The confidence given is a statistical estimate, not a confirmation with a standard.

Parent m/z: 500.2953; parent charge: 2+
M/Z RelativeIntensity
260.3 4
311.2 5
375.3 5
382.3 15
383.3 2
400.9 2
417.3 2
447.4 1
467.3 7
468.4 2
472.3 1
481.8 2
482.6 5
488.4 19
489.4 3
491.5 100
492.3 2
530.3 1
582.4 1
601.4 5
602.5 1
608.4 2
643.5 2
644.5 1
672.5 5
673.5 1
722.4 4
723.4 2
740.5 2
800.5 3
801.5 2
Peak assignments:
- y2 +LK, 260.3
- y3 +D, 375.3
- y4 +L, 488.4
- y5 +I, 601.4
- y6 +A, 672.5
- y7 +Q, 800.5
- b7, 740.5
- b3-NH3, 311.2
- b4-NH3, 382.3
- b6-NH3, 608.4
- b7-H2O, 722.4
- p-H2O^2+, 491.5
- b4-NH3 iso1, 383.3
- y4 iso1, 489.4
- y5 iso1, 602.5
- y6 iso1, 673.5
- y7 iso1, 801.5
Candidates:
- QAQAILDLK [99%]
Chemical formula: C44H78N12O14 | Neutral mass: 998.576 Da | Stretches of unproven order: Q1-A2, L8-K9

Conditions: Organisms in this study: Bathymodiolus thermophilus and Bathymodiolus azoricus. Conditions of this sample: material: gill tissue. Digestion: trypsin. MS2 resolution: low (0.5 m/z tolerance).